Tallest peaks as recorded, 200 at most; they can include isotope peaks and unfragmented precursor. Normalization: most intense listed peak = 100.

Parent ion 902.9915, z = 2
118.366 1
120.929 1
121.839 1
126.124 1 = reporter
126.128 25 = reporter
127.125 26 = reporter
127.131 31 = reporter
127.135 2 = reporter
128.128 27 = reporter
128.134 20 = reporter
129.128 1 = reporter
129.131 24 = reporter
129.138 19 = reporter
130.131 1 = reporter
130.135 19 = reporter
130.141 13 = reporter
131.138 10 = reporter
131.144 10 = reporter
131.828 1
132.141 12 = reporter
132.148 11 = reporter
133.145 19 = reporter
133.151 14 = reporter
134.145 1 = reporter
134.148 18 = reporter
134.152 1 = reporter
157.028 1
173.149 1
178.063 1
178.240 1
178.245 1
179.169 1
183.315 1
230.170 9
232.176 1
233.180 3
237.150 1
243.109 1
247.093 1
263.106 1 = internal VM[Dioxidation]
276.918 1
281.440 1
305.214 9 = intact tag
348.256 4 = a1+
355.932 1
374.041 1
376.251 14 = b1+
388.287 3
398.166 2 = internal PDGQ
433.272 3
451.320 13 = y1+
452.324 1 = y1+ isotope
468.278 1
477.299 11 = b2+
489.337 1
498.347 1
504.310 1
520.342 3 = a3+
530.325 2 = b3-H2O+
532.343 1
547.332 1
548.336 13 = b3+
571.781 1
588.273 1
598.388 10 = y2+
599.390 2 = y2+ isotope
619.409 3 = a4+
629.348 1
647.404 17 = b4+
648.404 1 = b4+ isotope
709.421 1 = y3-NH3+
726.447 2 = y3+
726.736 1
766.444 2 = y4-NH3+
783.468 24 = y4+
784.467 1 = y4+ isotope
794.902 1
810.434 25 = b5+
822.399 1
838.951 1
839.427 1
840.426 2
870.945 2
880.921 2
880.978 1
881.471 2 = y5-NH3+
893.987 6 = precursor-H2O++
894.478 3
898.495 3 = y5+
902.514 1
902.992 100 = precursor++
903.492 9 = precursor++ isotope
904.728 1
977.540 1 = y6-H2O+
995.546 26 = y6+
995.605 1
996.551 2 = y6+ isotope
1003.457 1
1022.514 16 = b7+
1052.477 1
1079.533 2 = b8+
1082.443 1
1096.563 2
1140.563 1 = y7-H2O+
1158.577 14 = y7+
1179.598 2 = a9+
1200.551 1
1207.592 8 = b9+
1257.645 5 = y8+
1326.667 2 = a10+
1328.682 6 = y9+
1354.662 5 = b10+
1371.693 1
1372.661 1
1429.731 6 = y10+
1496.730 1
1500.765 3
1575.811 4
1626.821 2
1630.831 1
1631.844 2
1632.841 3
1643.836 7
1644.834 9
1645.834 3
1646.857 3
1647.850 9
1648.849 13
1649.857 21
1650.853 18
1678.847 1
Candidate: [TMTpro]-ATAVM[Dioxidation]PDGQFK[TMTpro]
Chance of being right: 90%
PTMs: a TMTpro tag on the N-terminus, dioxidation on M5 and a TMTpro tag on K11
Chemical formula: C67[13C]14H131N15[15N]4O24S
Explained intensity: 80%
Cleavages seen: 10 of 10
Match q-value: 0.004
From protein: Peroxiredoxin-1 (PRDX1, Q06830)
Location: 17-27
Taxon: Homo sapiens
Measured neutral mass: 1803.968 Da
Residues the ladder does not order: none

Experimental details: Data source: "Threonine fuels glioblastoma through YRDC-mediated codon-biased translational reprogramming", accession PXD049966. The sample analysed here came from Homo sapiens. Sample conditions: strain: GSC456; material: glioblastoma stem cells; health: glioblastoma; fraction: 04. Proteolytic enzyme: trypsin. Instrument: Orbitrap Fusion Lumos, HCD.